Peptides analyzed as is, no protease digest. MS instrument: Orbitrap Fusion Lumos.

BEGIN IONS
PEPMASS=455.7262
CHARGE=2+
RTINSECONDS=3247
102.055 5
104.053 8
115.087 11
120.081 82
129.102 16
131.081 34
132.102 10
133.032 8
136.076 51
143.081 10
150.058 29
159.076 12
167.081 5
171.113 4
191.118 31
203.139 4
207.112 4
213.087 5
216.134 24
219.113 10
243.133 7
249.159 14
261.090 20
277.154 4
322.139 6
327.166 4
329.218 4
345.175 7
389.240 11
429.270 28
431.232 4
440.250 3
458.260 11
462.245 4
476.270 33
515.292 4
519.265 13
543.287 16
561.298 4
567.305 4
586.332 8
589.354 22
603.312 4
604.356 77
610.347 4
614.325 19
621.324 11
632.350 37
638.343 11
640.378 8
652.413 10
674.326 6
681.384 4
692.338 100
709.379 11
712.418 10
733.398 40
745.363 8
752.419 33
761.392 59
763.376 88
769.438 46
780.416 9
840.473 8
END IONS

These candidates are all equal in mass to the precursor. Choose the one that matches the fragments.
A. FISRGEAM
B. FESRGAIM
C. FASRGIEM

Chosen: C (FASRGIEM).

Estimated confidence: confident, 99%
Marked peaks: 150.058 (y1); 692.338 (y6); 763.376 (y7); 219.113 (b2); 462.245 (b4); 519.265 (b5); 632.350 (b6); 761.392 (b7); 261.090 (y2-H2O); 674.326 (y6-H2O); 745.363 (y7-H2O); 191.118 (a2); 604.356 (a6); 733.398 (a7); 131.081 (internal AS-CO); 159.076 (internal AS); 171.113 (internal GI); 243.133 (internal IE); 102.055 (imm. E); 104.053 (imm. M); 120.081 (imm. F)